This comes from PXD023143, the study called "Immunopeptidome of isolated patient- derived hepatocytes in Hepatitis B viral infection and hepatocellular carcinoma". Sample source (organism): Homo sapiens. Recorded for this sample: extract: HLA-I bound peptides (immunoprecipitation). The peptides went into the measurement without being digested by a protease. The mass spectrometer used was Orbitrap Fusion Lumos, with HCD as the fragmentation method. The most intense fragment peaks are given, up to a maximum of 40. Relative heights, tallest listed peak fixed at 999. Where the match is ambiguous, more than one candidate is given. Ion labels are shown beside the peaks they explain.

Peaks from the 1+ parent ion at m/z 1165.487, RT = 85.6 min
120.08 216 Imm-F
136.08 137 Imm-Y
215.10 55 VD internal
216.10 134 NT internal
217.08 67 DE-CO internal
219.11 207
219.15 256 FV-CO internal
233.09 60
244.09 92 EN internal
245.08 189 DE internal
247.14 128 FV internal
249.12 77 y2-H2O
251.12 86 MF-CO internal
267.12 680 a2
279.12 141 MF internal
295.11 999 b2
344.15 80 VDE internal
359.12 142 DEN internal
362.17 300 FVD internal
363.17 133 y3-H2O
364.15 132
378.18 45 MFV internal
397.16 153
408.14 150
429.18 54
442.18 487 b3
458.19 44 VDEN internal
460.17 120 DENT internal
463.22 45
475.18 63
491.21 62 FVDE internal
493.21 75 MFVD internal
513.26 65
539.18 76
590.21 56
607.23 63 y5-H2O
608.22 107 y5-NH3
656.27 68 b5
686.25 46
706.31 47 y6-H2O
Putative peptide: YMFVDENTF
Posterior probability: 90%
Chemical formula: C54H72N10O17S
Intensity explained: 82%
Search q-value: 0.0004
Residues the ladder does not order: Y1-M2, V4-D5, E6-F9